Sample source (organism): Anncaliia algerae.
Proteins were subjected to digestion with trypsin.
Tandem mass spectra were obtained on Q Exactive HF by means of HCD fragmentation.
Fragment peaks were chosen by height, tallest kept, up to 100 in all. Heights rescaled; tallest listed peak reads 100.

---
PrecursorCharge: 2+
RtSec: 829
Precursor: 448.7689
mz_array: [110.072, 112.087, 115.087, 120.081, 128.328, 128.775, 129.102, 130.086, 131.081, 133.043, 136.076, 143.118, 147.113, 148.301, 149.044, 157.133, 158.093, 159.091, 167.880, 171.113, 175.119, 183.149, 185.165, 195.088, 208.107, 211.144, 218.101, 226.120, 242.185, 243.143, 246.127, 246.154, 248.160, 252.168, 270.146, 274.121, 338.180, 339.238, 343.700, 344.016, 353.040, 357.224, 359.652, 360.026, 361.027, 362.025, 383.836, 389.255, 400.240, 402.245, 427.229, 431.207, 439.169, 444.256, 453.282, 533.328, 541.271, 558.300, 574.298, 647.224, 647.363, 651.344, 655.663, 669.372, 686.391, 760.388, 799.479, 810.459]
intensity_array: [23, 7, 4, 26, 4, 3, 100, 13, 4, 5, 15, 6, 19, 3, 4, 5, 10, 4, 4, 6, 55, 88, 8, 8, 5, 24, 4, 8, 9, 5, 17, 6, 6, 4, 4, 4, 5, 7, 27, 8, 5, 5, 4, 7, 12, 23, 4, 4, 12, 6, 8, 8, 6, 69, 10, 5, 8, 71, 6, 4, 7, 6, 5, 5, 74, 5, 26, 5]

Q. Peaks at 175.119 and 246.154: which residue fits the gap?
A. That is a gap of 71.035, so it matches alanine (A) (residue mass 71.037).

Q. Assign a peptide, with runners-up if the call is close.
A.
* PLKNPTAR 0.99

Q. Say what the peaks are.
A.
m/z 175.119: y_1 +R
m/z 246.154: y_2 +A
m/z 444.256: y_4 +PT
m/z 558.300: y_5 +N
m/z 686.391: y_6 +K
m/z 343.700: y_6++
m/z 799.479: y_7 +L
m/z 400.240: y_7++
m/z 211.144: b_2 +PL
m/z 339.238: b_3 +K
m/z 453.282: b_4 +N
m/z 158.093: y_1-NH3
m/z 427.229: y_4-NH3
m/z 541.271: y_5-NH3
m/z 669.372: y_6-NH3
m/z 183.149: a_2
m/z 242.185: int LK
m/z 243.143: int KN
m/z 270.146: int PTA
m/z 112.087: imm R-NH3

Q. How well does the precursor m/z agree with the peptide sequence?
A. Calculation gives m/z 448.7693, hence an error of -0.8 ppm.

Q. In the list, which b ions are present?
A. b2, b3 and b4.

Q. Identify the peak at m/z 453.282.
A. The annotation at m/z 453.282 is b_4, which stands for the first 4 residues (PLKN), charge 1+.

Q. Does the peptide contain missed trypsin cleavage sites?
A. Cleavage did not occur after K3; the total is 1.